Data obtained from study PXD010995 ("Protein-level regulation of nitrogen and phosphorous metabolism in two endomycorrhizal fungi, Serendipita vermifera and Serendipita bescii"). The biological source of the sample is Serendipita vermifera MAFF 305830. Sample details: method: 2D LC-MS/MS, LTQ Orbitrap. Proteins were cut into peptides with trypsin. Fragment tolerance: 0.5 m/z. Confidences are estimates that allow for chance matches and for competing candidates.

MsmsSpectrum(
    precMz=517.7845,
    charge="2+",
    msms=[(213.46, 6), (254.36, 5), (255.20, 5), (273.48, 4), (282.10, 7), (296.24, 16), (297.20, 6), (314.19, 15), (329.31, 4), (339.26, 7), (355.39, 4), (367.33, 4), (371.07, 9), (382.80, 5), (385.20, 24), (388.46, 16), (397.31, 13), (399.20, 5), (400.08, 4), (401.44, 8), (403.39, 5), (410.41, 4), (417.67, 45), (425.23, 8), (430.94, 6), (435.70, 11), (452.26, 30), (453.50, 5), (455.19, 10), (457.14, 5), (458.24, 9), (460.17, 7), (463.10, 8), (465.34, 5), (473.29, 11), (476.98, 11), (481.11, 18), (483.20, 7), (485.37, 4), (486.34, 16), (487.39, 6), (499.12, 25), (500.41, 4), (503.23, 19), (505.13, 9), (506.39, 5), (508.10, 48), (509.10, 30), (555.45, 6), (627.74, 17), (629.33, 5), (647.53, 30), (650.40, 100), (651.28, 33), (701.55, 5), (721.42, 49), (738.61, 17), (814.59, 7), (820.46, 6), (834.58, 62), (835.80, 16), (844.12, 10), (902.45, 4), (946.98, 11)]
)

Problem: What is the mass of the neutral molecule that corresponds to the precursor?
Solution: With 1.00728 as the proton mass, (m/z − 1.00728) × 2 = 1033.554 Da.

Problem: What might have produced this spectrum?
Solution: ISIAFDPSGK (0.98)

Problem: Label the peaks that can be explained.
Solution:
m/z 388.46: y4
m/z 503.23: y5
m/z 650.40: y6
m/z 721.42: y7
m/z 834.58: y8
m/z 417.67: y8++
m/z 314.19: b3
m/z 385.20: b4
m/z 647.53: b6
m/z 485.37: y5-H2O
m/z 486.34: y5-NH3
m/z 296.24: b3-H2O
m/z 367.33: b4-H2O
m/z 629.33: b6-H2O
m/z 487.39: y5-NH3 isotope
m/z 651.28: y6 isotope